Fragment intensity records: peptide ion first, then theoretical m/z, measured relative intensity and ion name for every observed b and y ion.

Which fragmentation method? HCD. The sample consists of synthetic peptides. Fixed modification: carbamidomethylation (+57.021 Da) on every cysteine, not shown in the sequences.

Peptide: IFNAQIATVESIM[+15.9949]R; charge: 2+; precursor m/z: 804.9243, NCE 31
175.119(5) (y1)
261.160(25) (b2)
322.154(4) (y2)
375.203(41) (b3)
435.238(3) (y3)
446.240(24) (b4)
522.270(16) (y4)
574.298(22) (b5)
651.313(28) (y5)
687.382(10) (b6)
750.381(18) (y6)
758.420(2) (b7)
851.429(40) (y7)
859.467(17) (b8)
922.466(100) (y8)
1035.550(53) (y9)
1163.609(32) (y10)
1234.646(12) (y11)
1348.689(11) (y12)

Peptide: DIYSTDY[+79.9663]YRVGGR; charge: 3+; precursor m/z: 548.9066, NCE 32
175.119(7) (y1)
229.118(15) (b2)
232.140(1) (y2)
272.669(1) (y5++)
289.162(7) (y3)
354.201(4) (y6++)
388.230(4) (y4)
392.182(1) (b3)
475.716(20) (y7++)
533.229(12) (y8++)
583.753(34) (y9++)
627.269(85) (y10++)
708.801(100) (y11++)
950.424(2) (y7)
1065.451(2) (y8)
1166.499(2) (y9)

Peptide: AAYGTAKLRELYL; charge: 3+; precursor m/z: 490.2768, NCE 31
132.102(20) (y1)
143.081(33) (b2)
295.165(19) (y2)
306.145(2) (b3)
363.166(1) (b4)
503.308(17) (y8++)
531.291(5) (b10++)
553.832(11) (y9++)
582.343(55) (y10++)
587.833(4) (b11++)
663.874(100) (y11++)
669.364(3) (b12++)
693.393(8) (y5)
699.393(36) (y12++)
806.477(17) (y6)
934.572(9) (y7)
1005.609(10) (y8)
1106.657(2) (y9)
1163.678(5) (y10)

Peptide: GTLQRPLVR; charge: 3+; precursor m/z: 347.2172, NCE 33
159.076(8) (b2)
175.119(30) (y1)
242.666(7) (y4++)
274.187(6) (y2)
320.716(12) (y5++)
384.746(73) (y6++)
387.271(4) (y3)
441.288(100) (y7++)
484.324(44) (y4)
491.811(3) (y8++)

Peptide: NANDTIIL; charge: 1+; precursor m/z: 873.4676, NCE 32
186.087(71) (b2)
300.130(28) (b3)
415.157(67) (b4)
516.205(100) (b5)
629.289(43) (b6)

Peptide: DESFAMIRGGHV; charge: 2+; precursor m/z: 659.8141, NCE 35
118.086(3) (y1)
245.077(88) (b2)
255.145(15) (y2)
312.167(3) (y3)
332.109(42) (b3)
369.188(11) (y4)
385.211(4) (y7++)
420.729(8) (y8++)
479.177(2) (b4)
494.263(11) (y9++)
525.289(20) (y5)
537.779(11) (y10++)
550.214(5) (b5)
601.275(5) (b11++)
602.301(3) (y11++)
638.373(33) (y6)
681.255(1) (b6)
769.414(64) (y7)
840.451(100) (y8)
950.440(3) (b8)
987.519(31) (y9)
1064.483(11) (b10)
1074.551(34) (y10)
1201.542(2) (b11)

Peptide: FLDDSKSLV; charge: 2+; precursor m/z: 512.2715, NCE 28
118.086(9) (y1)
231.170(2) (y2)
261.160(30) (b2)
376.187(5) (b3)
438.737(5) (y8++)
446.297(4) (y4)
453.732(1) (b8++)
491.214(2) (b4)
533.329(14) (y5)
578.246(1) (b5)
648.356(13) (y6)
706.341(2) (b6)
763.383(100) (y7)
793.373(7) (b7)
876.467(20) (y8)
906.457(7) (b8)

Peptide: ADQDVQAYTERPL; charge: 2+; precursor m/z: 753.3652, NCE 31
187.071(10) (b2)
229.155(19) (y2)
315.130(15) (b3)
385.256(13) (y3)
430.157(48) (b4)
514.298(12) (y4)
529.225(19) (b5)
615.346(44) (y5)
657.284(6) (b6)
728.321(7) (b7)
778.409(48) (y6)
849.446(73) (y7)
891.384(2) (b8)
977.505(100) (y8)
1076.573(23) (y9)
1191.600(22) (y10)
1277.576(8) (b11)
1319.659(1) (y11)

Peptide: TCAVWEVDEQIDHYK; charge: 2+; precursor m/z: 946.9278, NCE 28
147.113(4) (y1)
262.086(33) (b2)
310.176(7) (y2)
333.123(100) (b3)
432.191(41) (b4)
447.235(17) (y3)
562.262(19) (y4)
618.270(12) (b5)
731.336(6) (y11++)
747.313(21) (b6)
803.405(6) (y6)
816.389(6) (y13++)
846.381(4) (b7)
932.447(12) (y7)
1047.474(27) (y8)
1146.543(37) (y9)
1275.585(46) (y10)
1461.664(63) (y11)
1631.770(7) (y13)

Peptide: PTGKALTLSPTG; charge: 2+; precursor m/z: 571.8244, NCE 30
177.087(8) (y2)
199.108(25) (b2)
256.129(16) (b3)
274.140(100) (y3)
361.172(20) (y4)
384.224(14) (b4)
435.258(5) (b9++)
455.261(4) (b5)
483.785(12) (b10++)
534.308(4) (b11++)
568.345(10) (b6)
575.304(2) (y6)
669.393(6) (b7)
782.477(15) (b8)
869.509(45) (b9)
944.541(5) (y10)
1045.589(5) (y11)

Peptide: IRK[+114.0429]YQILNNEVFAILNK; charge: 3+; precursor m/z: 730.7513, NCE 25
147.113(22) (y1)
261.156(33) (y2)
374.240(30) (y3)
402.230(21) (b5++)
458.772(34) (b6++)
487.324(13) (y4)
515.314(35) (b7++)
524.295(8) (y9++)
558.361(20) (y5)
572.335(41) (b8++)
629.357(31) (b9++)
693.878(66) (b10++)
705.429(100) (y6)
743.412(40) (b11++)
803.452(27) (b5)
804.498(89) (y7)
816.946(15) (b12++)
852.465(35) (b13++)
909.007(24) (b14++)
916.536(45) (b6)
933.540(41) (y8)
1029.620(36) (b7)
1047.583(50) (y9)
1161.626(71) (y10)
1274.710(19) (y11)